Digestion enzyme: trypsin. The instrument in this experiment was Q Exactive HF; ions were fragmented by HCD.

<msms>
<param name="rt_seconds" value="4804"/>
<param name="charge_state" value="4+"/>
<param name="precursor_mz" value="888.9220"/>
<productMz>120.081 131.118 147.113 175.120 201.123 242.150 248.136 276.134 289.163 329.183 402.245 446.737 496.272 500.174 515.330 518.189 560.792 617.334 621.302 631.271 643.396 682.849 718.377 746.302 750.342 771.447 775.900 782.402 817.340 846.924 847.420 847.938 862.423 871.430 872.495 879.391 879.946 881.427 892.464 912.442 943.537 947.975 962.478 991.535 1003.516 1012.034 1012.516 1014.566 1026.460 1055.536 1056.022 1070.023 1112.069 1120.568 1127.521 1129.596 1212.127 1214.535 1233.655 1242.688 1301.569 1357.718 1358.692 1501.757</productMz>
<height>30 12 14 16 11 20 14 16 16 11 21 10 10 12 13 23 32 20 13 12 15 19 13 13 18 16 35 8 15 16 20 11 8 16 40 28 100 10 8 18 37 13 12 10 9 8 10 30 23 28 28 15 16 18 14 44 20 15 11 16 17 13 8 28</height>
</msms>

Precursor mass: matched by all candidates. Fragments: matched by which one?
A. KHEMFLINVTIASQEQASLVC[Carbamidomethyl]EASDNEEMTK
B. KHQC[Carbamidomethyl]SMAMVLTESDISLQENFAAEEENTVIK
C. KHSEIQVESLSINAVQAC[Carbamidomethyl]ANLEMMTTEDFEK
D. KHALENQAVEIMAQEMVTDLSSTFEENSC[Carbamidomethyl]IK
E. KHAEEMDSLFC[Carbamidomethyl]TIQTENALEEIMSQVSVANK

D = KHALENQAVEIMAQEMVTDLSSTFEENSC[Carbamidomethyl]IK. In terms of matched b and y ions, the counts are 1 for A, 2 for B, 1 for C, 23 for D and 2 for E.

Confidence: 99%
Identified fragments: 120.081 F immonium; 147.113 y1; 446.737 b8^2; 496.272 b9^2; 560.792 b10^2; 617.334 b11^2; 621.302 y5; 682.849 b12^2; 718.377 b13^2; 750.342 y6; 782.402 b14^2; 846.924 b15^2; 847.420 b15^2 M+1; 879.391 y7; 892.464 b8; 912.442 b16^2; 991.535 b9; 1012.516 b18^2; 1026.460 y8; 1070.023 b19^2; 1120.568 b10; 1127.521 y9; 1214.535 y10; 1233.655 b11; 1301.569 y11